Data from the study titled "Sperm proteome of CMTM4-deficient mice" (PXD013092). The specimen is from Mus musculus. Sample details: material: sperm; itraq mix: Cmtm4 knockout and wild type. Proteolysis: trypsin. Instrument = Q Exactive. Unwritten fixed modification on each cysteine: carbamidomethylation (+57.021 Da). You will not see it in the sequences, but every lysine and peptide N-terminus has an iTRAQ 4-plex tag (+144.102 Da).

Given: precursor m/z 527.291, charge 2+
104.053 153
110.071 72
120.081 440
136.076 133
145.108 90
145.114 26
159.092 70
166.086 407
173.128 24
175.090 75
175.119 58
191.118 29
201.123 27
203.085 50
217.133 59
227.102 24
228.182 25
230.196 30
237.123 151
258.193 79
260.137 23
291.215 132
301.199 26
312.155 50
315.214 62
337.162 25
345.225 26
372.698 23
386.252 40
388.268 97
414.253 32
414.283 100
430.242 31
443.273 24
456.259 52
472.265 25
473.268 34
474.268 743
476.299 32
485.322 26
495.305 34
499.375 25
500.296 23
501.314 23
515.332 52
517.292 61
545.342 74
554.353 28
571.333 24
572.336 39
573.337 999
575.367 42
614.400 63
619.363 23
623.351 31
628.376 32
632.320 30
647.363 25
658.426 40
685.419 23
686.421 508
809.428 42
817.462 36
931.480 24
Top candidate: ITDVIMAF (98%)
Modified residues: only the fixed ones | Monoisotopic mass: 1052.5698 Da | Explained intensity: 66% | Bond coverage: 6 of 7 | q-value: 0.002 | Protein's organism: Mus musculus | Termini: one end was not made by the enzyme | Stretches of unproven order: T2-D3
Assigned peaks: 573.337 -> b4 | 474.268 -> b3 | 686.421 -> b5 | 120.081 -> imm(F) | 166.086 -> y1 | 104.053 -> imm(M) | 237.123 -> y2 | 145.108 -> intact tag | 258.193 -> b1 | 175.090 -> MA-CO internal | 545.342 -> a4 | 456.259 -> b3-H2O | 203.085 -> MA internal | 658.426 -> a5 | 817.462 -> b6 | 230.196 -> a1